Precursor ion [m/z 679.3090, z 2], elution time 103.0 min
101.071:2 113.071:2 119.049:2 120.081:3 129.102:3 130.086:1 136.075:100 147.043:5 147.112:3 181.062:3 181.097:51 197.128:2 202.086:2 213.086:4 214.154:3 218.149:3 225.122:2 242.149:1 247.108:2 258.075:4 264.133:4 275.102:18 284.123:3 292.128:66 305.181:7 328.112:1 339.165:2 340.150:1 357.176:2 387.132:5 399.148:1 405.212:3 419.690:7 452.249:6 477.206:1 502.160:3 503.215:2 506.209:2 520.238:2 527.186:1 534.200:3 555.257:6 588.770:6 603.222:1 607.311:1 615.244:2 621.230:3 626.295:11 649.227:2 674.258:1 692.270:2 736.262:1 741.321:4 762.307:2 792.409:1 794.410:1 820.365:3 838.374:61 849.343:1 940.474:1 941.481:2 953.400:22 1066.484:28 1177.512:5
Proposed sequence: YQIDPDACFSAK [confident]
Modifications: none | Precursor mass error: +1.1 ppm | Share of listed intensity explained: 79% | Bond coverage: 10 of 11 | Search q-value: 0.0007 | Residues whose order the peaks leave open: Y1-Q2
Ion assignments:
imm(Y): 136.075
b(2): 292.128
y(8): 838.374
y(10): 1066.484
y(9): 953.400
b(2)-NH3: 275.102
y(6): 626.295
y(8)++: 419.690
y(3): 305.181
y(4): 452.249
y(5): 555.257
y(11)-H2O++: 588.770
int(PDAC): 387.132
y(11)-NH3: 1177.512
a(2): 264.133
y(7): 741.321
int(DP): 213.086
y(1)-H2O: 129.102
int(PDA): 284.123
y(1): 147.112
int(PDACF): 534.200
int(PDACFS): 621.230
b(3): 405.212
y(2): 218.149
y(8)-H2O: 820.365
int(QI-CO): 214.154
imm(F): 120.081
int(QID): 357.176
b(4): 520.238
b(4)-NH3: 503.215
imm(Q): 101.071
int(DPDA): 399.148
y(1)-NH3: 130.086
int(QI): 242.149
int(DPD): 328.112
y(9)++: 477.206

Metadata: Species in the dataset: Homo sapiens and Mus musculus. Cleavage enzyme: trypsin. Data were collected on Q Exactive.